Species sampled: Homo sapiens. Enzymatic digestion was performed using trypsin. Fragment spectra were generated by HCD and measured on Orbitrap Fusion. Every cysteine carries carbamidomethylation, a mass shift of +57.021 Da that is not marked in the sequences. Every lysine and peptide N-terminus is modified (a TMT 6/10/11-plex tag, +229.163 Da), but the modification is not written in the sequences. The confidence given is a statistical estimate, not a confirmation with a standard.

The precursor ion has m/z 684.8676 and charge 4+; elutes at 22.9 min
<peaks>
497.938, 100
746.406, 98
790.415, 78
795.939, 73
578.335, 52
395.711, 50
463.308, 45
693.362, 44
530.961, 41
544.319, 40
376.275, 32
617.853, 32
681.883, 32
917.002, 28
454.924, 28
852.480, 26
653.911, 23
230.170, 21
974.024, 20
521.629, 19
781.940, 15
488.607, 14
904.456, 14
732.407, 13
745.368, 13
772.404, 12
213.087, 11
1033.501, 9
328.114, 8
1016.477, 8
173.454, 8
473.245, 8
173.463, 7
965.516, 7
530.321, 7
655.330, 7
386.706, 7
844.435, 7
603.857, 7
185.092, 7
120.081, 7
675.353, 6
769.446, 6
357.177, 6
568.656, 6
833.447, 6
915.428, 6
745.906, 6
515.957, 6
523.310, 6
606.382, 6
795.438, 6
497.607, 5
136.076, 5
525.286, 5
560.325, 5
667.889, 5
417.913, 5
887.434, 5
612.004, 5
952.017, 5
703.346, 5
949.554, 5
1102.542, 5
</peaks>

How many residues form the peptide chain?
Residue count: 17.

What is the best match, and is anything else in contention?
1. FKESHFQEVLENPDDSK (near certain)

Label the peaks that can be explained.
F immonium = 120.081; internal PD-CO = 185.092; internal PD = 213.087; tag ion = 230.170; internal PDD = 328.114; internal QEV = 357.177; y1 = 376.275; y5-H2O++ = 386.706; y5++ = 395.711; b7+++ = 454.924; y2 = 463.308; b8+++ = 497.938; b9+++ = 530.961; b5++ = 544.319; y3-H2O = 560.325; b10+++ = 568.656; y3 = 578.335; b6++ = 617.853; y4-H2O = 675.353; b7++ = 681.883; y4 = 693.362; b8++ = 746.406; y5-H2O = 772.404; y5 = 790.415; b9++ = 795.939; b10++ = 852.480; y6-NH3 = 887.434; y6 = 904.456; b11++ = 917.002; b12-NH3++ = 965.516; b12++ = 974.024; y7-NH3 = 1016.477; y7 = 1033.501

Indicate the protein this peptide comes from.
Coiled-coil domain-containing protein 136 (CCDC136, Q96JN2), residues 649 to 665.

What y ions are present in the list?
y1, y2, y3, y4, y5, y6 and y7.

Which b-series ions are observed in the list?
b5, b6, b7, b8, b9, b10, b11 and b12.